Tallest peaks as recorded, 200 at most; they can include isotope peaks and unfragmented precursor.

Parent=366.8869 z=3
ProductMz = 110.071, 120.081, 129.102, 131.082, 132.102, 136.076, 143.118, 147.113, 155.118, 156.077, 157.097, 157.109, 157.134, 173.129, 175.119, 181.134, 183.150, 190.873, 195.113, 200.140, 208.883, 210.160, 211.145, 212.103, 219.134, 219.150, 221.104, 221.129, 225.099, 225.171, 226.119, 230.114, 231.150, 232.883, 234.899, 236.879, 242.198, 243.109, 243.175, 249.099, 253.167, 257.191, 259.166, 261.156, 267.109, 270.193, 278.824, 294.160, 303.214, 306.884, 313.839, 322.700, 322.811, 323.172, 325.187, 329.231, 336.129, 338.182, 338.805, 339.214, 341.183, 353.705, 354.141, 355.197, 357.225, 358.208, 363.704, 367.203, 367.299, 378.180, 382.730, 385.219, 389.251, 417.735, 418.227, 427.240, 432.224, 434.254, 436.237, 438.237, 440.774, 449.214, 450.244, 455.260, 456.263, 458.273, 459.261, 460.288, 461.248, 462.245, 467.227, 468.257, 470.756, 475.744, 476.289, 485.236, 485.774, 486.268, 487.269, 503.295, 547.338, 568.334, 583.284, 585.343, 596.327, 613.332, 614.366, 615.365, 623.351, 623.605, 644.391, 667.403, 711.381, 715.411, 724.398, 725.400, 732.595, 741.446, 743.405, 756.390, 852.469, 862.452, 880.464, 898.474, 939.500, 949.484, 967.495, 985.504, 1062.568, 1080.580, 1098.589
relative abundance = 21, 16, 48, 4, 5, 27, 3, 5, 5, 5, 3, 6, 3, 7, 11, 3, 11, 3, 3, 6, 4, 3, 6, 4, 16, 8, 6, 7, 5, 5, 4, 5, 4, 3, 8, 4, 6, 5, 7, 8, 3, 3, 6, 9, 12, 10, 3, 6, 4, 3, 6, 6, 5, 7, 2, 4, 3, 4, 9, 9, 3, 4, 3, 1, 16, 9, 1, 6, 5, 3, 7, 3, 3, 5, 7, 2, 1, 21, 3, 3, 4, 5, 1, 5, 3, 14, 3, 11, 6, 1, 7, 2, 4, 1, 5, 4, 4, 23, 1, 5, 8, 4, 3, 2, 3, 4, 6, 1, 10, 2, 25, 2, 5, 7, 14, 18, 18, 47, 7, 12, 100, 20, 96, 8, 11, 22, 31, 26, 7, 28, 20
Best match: KTQPPLMKR (confident)
Formula: C48H87N15O12S
Precursor error: +0.9 ppm
Share of listed intensity explained: 22%
Protein: Actin-related protein 10 (ACTR10, Q9NZ32)
Residues: 403-411
Taxon: Homo sapiens
Residues the ladder does not order: T2-Q3
Peaks accounted for: 157.109 y1-H2O; 175.119 y1; 303.214 y2; 322.700 y5++; 323.172 internal QPP; 341.183 b3-NH3; 358.208 b3; 434.254 y3; 438.237 b4-NH3; 455.260 b4; 456.263 b4 isotope; 485.774 y8++; 547.338 y4; 644.391 y5; 741.446 y6; 852.469 y7-NH3
Probably mixed in: RISEKEHSL, 3+, precursor 366.87. Ions: 132.102 y1; 219.134 y2; 270.193 b2; 357.225 b3; 485.236 y4; 486.268 b4; 613.332 y5; 743.405 b6; 880.464 b7; 967.495 b8

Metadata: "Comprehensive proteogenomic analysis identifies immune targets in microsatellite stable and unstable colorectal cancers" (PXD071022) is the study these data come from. Sample: Homo sapiens. Sample details: material: primary tumor tissue (colon); clinical group: gastrointestinal stromal tumor; extract: HLA class I peptides (W6/32 immunoprecipitation). Keep in mind that nobody digested this sample with a protease before measuring it. Instrument | Orbitrap Ascend.